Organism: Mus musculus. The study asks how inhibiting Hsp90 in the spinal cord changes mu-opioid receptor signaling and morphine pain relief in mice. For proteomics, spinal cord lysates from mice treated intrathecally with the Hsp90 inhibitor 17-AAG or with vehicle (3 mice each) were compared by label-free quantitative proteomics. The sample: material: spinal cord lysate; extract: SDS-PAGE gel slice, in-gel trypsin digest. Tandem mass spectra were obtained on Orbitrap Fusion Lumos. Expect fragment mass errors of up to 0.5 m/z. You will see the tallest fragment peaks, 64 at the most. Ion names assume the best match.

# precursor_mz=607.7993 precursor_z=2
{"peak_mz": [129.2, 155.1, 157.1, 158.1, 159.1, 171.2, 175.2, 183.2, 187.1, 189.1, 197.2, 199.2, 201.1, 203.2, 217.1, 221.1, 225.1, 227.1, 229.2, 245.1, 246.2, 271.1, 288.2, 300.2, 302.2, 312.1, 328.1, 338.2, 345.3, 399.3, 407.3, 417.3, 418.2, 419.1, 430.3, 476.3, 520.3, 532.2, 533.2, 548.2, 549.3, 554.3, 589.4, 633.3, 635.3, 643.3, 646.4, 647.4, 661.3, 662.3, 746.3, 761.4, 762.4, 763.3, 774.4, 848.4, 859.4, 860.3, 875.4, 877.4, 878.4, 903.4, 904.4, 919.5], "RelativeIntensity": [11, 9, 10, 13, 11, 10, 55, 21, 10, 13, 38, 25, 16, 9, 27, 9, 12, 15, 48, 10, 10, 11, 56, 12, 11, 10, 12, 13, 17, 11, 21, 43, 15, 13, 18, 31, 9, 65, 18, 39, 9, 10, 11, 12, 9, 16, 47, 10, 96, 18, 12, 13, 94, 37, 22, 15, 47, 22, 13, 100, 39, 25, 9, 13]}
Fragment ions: 175.2 y1; 288.2 y2; 417.3 y3; 532.2 y4; 661.3 y5; 762.4 y6; 877.4 y7; 225.1 b2; 338.2 b3; 554.3 b5; 157.1 y1-H2O; 158.1 y1-NH3; 643.3 y5-H2O; 197.2 a2; 418.2 y3 M+1; 533.2 y4 M+1; 662.3 y5 M+1; 763.3 y6 M+1; 878.4 y7 M+1
Top candidate: (-nh3)-QILDTEDELR
ID confidence: 0.99
Other possibilities: -
Molecular formula: C51H83N13O21
Theoretical neutral mass: 1213.5826 Da
Mass error: +1.2 ppm
Matched intensity: 50%
Bond coverage: 8 of 9
Measured neutral mass: 1213.584 Da
Stretches of unproven order: Q1-I2